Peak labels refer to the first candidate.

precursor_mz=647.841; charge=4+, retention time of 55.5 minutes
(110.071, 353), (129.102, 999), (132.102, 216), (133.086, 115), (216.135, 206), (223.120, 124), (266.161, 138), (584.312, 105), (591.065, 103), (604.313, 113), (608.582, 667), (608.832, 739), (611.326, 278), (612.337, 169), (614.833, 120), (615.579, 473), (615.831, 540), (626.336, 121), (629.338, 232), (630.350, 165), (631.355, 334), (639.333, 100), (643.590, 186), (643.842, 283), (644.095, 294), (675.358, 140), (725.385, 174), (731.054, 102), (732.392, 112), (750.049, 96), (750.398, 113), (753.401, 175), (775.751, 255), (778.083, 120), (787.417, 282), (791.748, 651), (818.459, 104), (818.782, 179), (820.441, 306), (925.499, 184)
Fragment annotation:
- 725.39: y6
- 925.50: y8 +SI
- 753.40: y19(3+)
- 791.75: y20(3+) +D
- 216.14: b2 +SK
- 643.59: precursor-NH3(4+)
- 643.84: precursor-NH3(4+) iso1
- 644.10: precursor-NH3(4+) iso2
Candidate: SKDLLFRDDTKC[Carbamidomethyl]LASIAKKTYD
Reliability: 60%

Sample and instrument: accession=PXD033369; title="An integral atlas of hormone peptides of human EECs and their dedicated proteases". Sampled organism(s): Homo sapiens. Lysates: urea lysis, methanol/chloroform peptide extraction; supernatants acidified. Reduction/alkylation, Oasis HLB SPE. Nano-LC C18 (Poroshell 50 cm), 95 min gradient, Orbitrap Exploris 480 DDA, stepped HCD. Conditions of this sample: genotype: CPE knockout. These are peptides measured without any protease digest. The peptides were measured on Orbitrap Exploris 480.